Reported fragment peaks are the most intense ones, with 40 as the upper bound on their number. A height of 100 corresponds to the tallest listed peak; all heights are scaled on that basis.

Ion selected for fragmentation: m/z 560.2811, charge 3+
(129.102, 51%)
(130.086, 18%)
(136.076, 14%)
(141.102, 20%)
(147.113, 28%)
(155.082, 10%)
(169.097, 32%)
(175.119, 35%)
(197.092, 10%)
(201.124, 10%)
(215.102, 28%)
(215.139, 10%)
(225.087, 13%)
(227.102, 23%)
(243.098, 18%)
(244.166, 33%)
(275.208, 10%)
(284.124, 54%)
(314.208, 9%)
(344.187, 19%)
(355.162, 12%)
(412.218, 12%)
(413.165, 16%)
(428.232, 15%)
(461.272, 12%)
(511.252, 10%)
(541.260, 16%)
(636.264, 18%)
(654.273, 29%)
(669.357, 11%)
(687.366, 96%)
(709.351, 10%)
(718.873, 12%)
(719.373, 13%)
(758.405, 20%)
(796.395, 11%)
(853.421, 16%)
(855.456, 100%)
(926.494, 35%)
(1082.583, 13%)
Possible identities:
- [+42.0106]-AEAGPEGVAPAPEGEKK	firm
Formula: C72H115N19O27; Monoisotopic mass: 1677.8210 Da; Mass error: +0.3 ppm; Cleavages seen: 10 of 16; Organism: Homo sapiens; Measured neutral mass: 1677.821 Da; Order taken from the database: A1-E2, A3-E6, P12-E13, G14-E15
Interpreted peaks:
129.102 y1-H2O
130.086 y1-NH3
141.102 internal-AP-CO
147.113 y1
155.082 internal-GP
169.097 internal-AP
215.102 a2
225.087 b2-H2O
227.102 internal-PE
243.098 b2
275.208 y2
284.124 internal-GPE
344.187 y6++
355.162 internal-EAGP
413.165 internal-PEGE
428.232 y8++
461.272 y4
541.260 internal-PEGEK
636.264 b7-H2O
654.273 b7
669.357 y6-H2O
687.366 y6
718.873 y15++
719.373 y15++ iso1
758.405 y7
855.456 y8
926.494 y9
1082.583 y11

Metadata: Biological source: Homo sapiens. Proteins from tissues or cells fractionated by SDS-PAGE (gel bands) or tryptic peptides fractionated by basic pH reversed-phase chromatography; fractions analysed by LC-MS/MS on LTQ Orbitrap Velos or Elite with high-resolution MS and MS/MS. Experimental condition: clinical group: histologically normal; time: adult; material: ovary; extract: SDS-PAGE gel protein fractionation; method: gel fractionation, LTQ Orbitrap Elite; fraction: 07. The peptides come from proteins digested with trypsin. Precursors were fragmented using HCD.